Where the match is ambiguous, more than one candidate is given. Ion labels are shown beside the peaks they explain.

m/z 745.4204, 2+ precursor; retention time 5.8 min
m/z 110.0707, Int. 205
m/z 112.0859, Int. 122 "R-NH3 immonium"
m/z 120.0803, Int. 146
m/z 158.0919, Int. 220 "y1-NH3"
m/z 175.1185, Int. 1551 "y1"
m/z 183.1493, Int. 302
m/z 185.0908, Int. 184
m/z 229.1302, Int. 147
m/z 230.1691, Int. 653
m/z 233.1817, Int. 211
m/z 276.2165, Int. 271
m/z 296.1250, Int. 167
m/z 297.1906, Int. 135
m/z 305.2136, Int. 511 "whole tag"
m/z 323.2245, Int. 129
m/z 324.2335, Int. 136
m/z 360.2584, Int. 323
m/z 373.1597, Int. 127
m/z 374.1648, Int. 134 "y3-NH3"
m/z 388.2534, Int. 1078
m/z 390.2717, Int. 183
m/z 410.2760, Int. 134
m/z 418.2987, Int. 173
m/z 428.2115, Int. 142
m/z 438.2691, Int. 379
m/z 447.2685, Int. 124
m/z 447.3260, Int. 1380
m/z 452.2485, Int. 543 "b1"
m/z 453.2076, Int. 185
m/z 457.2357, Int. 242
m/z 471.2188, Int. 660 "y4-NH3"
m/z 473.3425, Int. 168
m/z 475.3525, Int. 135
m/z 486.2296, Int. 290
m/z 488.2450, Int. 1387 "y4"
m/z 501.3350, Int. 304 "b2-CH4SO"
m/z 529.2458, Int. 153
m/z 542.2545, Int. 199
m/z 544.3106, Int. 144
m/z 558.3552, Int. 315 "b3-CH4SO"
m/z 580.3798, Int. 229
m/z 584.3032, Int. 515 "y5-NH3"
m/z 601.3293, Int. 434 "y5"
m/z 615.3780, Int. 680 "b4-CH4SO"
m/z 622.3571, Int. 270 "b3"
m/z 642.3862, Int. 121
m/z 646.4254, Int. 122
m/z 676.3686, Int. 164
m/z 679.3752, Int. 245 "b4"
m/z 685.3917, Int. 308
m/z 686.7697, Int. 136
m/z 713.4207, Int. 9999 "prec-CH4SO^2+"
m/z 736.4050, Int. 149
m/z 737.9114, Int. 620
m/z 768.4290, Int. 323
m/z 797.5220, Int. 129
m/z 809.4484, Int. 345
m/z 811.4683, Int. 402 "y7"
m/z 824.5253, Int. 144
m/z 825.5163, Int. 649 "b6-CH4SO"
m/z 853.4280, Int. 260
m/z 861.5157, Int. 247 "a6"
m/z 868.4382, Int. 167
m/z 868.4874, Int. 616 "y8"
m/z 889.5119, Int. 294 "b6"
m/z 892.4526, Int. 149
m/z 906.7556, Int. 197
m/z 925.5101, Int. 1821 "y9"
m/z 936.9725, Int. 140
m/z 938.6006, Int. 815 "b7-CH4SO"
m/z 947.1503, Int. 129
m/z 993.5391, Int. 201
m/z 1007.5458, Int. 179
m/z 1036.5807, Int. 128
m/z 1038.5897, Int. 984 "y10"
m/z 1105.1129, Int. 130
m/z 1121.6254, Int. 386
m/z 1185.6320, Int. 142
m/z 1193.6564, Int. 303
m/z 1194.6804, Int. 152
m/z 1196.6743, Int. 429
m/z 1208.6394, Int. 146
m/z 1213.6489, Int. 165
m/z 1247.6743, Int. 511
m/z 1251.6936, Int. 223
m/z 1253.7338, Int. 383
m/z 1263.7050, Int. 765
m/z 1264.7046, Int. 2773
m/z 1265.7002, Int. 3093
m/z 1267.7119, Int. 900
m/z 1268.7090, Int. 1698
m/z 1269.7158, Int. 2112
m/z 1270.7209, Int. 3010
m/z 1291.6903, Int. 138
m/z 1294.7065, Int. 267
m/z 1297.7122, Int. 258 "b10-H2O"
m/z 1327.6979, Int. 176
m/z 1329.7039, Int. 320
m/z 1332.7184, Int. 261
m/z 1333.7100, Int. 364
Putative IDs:
- [TMTpro]-M[Oxidation]IGGPILPSER (confidence 99%)
PTMs: a TMTpro tag on the N-terminus and oxidation on M1 | Calculated monoisotopic mass: 1488.8295 Da | Mass error: -2.2 ppm | Explained intensity: 43% | Bonds covered: 7 of 10 | From protein: Alpha-aminoadipic semialdehyde dehydrogenase (ALDH7A1, P49419) | Position in protein: 163-173 | Order not shown by the fragments: P5-I6, P8-E10

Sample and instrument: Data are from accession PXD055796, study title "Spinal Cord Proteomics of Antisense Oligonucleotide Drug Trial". This one is from Homo sapiens. Sample conditions: run type: fraction series; material: spinal cord tissue; extract: high-pH reversed-phase peptide fraction; fraction: 05. Proteolysis: trypsin. Run on Orbitrap Astral, fragmented with HCD.